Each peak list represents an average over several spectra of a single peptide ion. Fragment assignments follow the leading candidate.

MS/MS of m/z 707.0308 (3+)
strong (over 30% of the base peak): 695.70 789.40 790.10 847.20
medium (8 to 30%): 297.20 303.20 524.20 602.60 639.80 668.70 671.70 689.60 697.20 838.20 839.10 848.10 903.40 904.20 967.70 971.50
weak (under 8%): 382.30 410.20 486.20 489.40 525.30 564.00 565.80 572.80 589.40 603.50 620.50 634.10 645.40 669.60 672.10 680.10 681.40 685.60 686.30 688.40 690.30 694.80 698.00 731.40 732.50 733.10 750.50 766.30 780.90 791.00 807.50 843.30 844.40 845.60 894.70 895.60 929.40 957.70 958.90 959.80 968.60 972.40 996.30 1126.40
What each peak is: 847.20 y14(2+) | 789.40 y13(2+) | 903.40 y15(2+) | 297.20 b3-NH3 | 838.20 y14-H2O(2+) | 967.70 y16(2+) | 524.20 b5-H2O | 303.20 y2 | 602.60 y5 or y15(3+) | 668.70 y11(2+) | 410.20 b4-NH3 | 489.40 y4 | 732.50 y12(2+) | 731.40 y6 | 766.30 b7-H2O | 929.40 b8-H2O | 957.70 y8
Match: QGQIDNQYQSLLELGEKR - 0.99
Modifications: none | Monoisotopic mass: 2118.0705 Da | Cleavages seen: 10 of 17

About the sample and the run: Organism(s): Rattus norvegicus. Ions fragmented via CID. Fragment masses are of low resolution, good to about 0.5 m/z.